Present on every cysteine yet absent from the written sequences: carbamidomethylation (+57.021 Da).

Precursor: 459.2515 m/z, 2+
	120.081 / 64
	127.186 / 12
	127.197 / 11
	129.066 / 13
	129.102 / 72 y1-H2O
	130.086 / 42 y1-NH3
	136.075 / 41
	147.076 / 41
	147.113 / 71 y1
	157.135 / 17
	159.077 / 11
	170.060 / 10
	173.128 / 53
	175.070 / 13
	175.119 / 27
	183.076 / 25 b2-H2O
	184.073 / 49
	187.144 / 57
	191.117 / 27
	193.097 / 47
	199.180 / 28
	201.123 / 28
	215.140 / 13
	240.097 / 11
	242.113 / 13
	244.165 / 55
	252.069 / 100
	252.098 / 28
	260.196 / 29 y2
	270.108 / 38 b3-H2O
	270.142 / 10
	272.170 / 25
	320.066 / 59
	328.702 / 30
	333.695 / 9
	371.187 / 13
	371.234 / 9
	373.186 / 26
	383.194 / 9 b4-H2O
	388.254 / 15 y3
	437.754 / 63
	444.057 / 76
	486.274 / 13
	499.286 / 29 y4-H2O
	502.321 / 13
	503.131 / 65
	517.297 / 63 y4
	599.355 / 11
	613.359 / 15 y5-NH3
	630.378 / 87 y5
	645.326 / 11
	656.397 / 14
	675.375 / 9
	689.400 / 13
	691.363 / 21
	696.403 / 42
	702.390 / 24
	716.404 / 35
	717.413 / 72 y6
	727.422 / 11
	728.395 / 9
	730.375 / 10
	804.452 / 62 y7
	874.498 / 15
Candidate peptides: {"[+42.0106]-ASSLEQLK": "confident, 99%"}
PTMs: acetylation on the N-terminus
Calculated mass: 916.4866 Da
Precursor mass error: +2.1 ppm
Bond coverage: 7 of 7
Measured neutral mass: 916.488 Da
Order not shown by the fragments: none

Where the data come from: Protein digestion was performed with trypsin. Fragmentation mode: HCD.